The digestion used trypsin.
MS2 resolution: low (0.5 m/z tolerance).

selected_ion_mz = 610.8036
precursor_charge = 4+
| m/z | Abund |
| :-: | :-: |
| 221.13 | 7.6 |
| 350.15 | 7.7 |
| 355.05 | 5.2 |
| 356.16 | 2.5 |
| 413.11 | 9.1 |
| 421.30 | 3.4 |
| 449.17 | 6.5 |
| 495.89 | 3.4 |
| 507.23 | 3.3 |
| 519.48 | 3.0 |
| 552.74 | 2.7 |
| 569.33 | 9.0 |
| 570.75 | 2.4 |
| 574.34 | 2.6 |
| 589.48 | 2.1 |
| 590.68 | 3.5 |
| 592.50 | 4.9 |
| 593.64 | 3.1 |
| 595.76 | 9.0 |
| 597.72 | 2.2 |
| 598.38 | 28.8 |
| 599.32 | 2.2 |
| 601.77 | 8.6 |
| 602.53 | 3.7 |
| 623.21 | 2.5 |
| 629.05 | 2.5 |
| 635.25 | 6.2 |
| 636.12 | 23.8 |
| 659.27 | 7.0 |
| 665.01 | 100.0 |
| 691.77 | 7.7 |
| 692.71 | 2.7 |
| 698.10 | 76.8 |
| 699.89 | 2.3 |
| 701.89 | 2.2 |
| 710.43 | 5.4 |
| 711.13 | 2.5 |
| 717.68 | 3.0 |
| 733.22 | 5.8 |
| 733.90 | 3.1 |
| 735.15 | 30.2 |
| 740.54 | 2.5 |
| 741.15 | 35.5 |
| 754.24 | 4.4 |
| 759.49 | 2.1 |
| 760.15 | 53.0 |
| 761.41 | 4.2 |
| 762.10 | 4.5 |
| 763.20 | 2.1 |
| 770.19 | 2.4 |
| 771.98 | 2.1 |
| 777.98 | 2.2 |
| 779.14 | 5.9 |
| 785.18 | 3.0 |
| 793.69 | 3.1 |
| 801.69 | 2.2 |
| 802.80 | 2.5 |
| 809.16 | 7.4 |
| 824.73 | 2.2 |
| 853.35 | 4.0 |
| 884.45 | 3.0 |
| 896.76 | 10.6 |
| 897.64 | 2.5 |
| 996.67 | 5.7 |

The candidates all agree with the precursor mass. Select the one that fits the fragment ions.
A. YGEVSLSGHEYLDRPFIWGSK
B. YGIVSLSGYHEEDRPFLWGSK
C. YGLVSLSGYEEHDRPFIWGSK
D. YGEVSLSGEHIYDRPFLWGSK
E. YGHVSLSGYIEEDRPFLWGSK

(D)

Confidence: 0.99
Matched peaks: {"760.15": "y12++", "569.33": "y14+++", "896.76": "y15++", "598.38": "y15+++", "636.12": "y16+++", "996.67": "y17++", "665.01": "y17+++", "698.10": "y18+++", "741.15": "y19+++", "221.13": "b2", "350.15": "b3", "449.17": "b4"}